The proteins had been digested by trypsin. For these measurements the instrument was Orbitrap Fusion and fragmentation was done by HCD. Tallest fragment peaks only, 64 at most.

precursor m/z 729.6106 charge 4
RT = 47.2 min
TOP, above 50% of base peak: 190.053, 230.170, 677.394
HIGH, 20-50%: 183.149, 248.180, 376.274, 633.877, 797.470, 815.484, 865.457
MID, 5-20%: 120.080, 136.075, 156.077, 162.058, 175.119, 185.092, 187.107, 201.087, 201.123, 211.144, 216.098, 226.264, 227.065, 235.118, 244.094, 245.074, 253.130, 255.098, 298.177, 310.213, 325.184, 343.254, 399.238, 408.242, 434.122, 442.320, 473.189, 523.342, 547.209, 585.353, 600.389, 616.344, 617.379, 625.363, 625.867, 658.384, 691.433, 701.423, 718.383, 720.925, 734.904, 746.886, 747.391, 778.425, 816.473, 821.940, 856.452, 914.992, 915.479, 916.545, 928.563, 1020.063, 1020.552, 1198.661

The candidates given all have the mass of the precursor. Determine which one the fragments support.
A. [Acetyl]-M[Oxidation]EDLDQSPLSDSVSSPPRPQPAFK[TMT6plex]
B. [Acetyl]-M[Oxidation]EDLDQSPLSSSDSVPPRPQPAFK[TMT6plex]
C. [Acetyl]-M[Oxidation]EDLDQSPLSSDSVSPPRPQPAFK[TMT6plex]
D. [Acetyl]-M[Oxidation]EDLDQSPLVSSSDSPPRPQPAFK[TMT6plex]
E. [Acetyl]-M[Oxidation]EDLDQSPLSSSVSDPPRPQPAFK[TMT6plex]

[Acetyl]-M[Oxidation]EDLDQSPLVSSSDSPPRPQPAFK[TMT6plex], option D. The counts of b and y ions that match are 13 for A, 11 for B, 12 for C, 16 for D and 12 for E.

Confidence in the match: firm, 99%
Fragment assignments: {"190.05": "b1", "677.39": "y10^2+", "230.17": "intact tag", "865.46": "y14^2+", "633.88": "y9^2+", "376.27": "y1", "183.15": "int(PL-CO)", "914.99": "y15^2+", "821.94": "y13^2+", "120.08": "imm(F)", "211.14": "int(PL)", "916.55": "y6", "734.90": "y11^2+", "691.43": "y4", "778.43": "y12^2+", "434.12": "b3", "1020.06": "y17^2+", "245.07": "int(ED)", "244.09": "int(DQ)", "187.11": "int(VS)", "162.06": "a1", "585.35": "y8^2+", "523.34": "y2", "473.19": "int(EDLD)", "216.10": "int(QS)", "856.45": "y14-H2O^2+", "255.10": "b2-CH4SO", "227.07": "int(ED-H2O)", "625.87": "y9-NH3^2+ 13C", "185.09": "int(SP)", "298.18": "int(SPL)", "625.36": "y9-NH3^2+", "310.21": "int(PLV)", "547.21": "b4"}